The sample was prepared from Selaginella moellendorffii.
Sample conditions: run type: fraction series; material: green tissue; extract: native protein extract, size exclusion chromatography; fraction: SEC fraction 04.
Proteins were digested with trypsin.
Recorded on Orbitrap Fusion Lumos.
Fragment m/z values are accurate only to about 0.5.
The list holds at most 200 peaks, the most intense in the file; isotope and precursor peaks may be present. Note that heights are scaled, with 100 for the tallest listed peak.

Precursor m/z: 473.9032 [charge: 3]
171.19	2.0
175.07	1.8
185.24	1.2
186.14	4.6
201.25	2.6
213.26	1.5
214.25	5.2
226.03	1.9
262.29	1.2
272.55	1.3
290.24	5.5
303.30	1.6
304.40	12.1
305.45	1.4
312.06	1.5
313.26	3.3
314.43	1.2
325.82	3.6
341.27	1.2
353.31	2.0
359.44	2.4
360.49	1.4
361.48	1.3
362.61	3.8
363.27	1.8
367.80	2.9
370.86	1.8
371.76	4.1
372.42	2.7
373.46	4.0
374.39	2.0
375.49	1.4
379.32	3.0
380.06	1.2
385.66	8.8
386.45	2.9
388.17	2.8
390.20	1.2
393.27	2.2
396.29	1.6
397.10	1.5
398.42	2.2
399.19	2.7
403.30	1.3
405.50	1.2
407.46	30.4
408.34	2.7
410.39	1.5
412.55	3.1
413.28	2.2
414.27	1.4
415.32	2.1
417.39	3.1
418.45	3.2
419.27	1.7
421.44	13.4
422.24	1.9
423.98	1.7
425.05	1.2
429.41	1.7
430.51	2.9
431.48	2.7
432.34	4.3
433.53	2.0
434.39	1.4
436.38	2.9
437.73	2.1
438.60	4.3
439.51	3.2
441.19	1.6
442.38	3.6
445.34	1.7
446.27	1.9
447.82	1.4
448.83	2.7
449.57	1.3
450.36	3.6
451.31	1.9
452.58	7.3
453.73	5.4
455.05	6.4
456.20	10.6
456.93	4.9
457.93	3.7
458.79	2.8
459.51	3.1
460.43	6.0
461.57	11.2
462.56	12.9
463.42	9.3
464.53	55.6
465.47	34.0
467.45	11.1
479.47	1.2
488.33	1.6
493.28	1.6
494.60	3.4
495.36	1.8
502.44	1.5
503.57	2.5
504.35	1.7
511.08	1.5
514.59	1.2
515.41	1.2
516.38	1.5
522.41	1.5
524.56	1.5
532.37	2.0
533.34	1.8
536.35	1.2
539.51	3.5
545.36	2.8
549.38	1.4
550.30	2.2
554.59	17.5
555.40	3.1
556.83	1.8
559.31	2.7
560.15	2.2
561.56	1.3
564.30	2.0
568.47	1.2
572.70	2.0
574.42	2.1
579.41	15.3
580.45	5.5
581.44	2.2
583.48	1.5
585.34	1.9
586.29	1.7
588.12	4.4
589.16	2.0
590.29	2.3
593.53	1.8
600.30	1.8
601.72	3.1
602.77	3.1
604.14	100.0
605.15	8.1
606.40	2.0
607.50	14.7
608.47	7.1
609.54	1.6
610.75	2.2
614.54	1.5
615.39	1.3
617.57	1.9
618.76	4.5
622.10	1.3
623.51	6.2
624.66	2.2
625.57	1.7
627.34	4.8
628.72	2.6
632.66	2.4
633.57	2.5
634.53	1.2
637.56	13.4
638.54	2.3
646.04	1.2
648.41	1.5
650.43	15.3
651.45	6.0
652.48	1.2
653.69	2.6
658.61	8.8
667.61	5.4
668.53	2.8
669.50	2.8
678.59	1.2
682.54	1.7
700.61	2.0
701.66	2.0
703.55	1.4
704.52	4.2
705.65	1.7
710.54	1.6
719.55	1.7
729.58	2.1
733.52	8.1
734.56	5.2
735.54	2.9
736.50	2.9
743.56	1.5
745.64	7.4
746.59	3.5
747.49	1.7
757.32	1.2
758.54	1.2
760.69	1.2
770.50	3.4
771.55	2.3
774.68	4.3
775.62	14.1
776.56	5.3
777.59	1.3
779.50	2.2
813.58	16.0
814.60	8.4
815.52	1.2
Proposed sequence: LHQVEYAM[Oxidation]EGVK 99%
Modified residues: oxidation on M8
Theoretical neutral mass: 1418.6864 Da
Explained intensity: 20%
Bond coverage: 6 of 11
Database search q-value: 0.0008
Protein match: Proteasome subunit alpha type (SELMODRAFT_158876, D8SW69)
Location: 19-30
Species: Selaginella moellendorffii
Neutral mass: 1418.688 Da
Order not fixed by the main ion series: L1-Q3, V4-E5, E9-V11
Assigned peaks:
432.34,y4
579.41,y5
650.43,y6
813.58,y7
407.46,y7++
379.32,b3
607.50,b5
304.40,b5++
770.50,b6
385.66,b6++
421.44,b7++
637.56,b11++
580.45,y5 13C
608.47,b5 13C
651.45,y6 13C
814.60,y7 13C